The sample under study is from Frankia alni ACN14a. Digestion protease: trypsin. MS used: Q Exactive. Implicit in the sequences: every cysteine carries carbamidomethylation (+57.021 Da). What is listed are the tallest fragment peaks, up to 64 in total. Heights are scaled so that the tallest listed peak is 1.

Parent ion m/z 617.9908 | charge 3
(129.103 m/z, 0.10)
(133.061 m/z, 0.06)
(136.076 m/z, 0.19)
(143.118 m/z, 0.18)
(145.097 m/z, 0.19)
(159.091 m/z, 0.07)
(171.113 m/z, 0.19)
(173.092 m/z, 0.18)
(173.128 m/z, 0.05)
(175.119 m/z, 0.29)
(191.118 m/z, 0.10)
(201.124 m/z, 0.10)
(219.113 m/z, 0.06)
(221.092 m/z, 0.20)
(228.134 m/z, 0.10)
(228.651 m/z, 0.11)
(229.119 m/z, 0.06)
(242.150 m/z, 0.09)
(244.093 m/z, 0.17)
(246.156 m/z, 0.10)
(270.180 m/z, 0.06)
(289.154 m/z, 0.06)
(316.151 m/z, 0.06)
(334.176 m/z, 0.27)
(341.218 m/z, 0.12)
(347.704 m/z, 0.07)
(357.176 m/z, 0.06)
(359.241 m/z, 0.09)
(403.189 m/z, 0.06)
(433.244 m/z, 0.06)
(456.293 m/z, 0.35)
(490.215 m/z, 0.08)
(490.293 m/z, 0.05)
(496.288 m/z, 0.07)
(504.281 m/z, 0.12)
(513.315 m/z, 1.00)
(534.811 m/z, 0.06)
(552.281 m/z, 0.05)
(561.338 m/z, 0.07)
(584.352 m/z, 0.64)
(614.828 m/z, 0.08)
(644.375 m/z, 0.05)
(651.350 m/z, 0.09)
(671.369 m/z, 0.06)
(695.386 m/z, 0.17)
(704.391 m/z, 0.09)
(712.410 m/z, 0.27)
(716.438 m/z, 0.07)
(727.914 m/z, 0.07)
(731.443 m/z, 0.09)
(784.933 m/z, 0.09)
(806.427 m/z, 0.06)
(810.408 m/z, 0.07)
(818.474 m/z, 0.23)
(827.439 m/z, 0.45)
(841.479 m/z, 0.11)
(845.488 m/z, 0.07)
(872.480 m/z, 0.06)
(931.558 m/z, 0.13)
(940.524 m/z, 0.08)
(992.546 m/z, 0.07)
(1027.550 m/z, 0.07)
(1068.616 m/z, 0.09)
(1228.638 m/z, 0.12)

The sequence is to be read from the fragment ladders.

The precursor sits at m/z 617.9908 with charge 3+, so the neutral mass is 1850.951 Da.

Starting from water plus a proton (19.018), the y series reads from the C-terminus:
y1 175.119: +156.101 = R
y2 246.156: +71.037 = A
y3 359.241: +113.085 = L/I
y4 456.293: +97.052 = P
y5 513.315: +57.022 = G
y6 584.352: +71.037 = A
y7 712.410: +128.058 = Q
y8 827.439: +115.029 = D
y9 940.524: +113.085 = L/I
y10 1027.550: +87.026 = S
Delta mass, final y ion to intact peptide (MH+): 824.41 = a gap, left open

We read the b series from the N-terminus, starting from a proton (1.007):
b2 221.092: +220.085 = a gap that may be G + Y (this step gives no order)
b3 334.176: +113.084 = L/I
b4 433.244: +99.068 = V
b5 504.281: +71.037 = A
b6 651.350: +147.069 = F

b 651.350 plus y 1027.550 differs from the neutral mass plus two protons by 174.07 = a mass that would fit S + S

Reading, N- to C-terminus: <220.085>LVAF<174.07>SLDQAGPLAR (unresolved stretches are given as masses). L stands for leucine or isoleucine, which have the same mass.

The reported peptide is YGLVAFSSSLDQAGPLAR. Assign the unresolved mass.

220.085 Da is YG, whose residues add up to 220.085.
174.07 Da is SS, whose residues add up to 174.064.
Total: 1850.953 Da calculated, 1850.951 Da from the precursor.

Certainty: very high, 99%
Peak assignments: 175.119 y1, 246.156 y2, 359.241 y3, 456.293 y4, 228.651 y4^2, 513.315 y5, 584.352 y6, 712.410 y7, 827.439 y8, 940.524 y9, 1027.550 y10, 221.092 b2, 334.176 b3, 433.244 b4, 504.281 b5, 651.350 b6, 496.288 y5-NH3, 695.386 y7-NH3, 810.408 y8-NH3, 143.118 int. GL-CO, 171.113 int. GL, 173.128 int. SL-CO, 191.118 int. AF-CO, 201.124 int. SL, 219.113 int. AF, 229.119 int. LD, 244.093 int. DQ, 270.180 int. GLV, 316.151 int. SLD, 341.218 int. GLVA, 357.176 int. LDQ, 136.076 immonium Y
Likely also present: TALNLLCHLSGIATLTR (3+), giving 173.092 b2, 561.338 y5, 731.443 y7, 818.474 y8, 931.558 y9, 1068.616 y10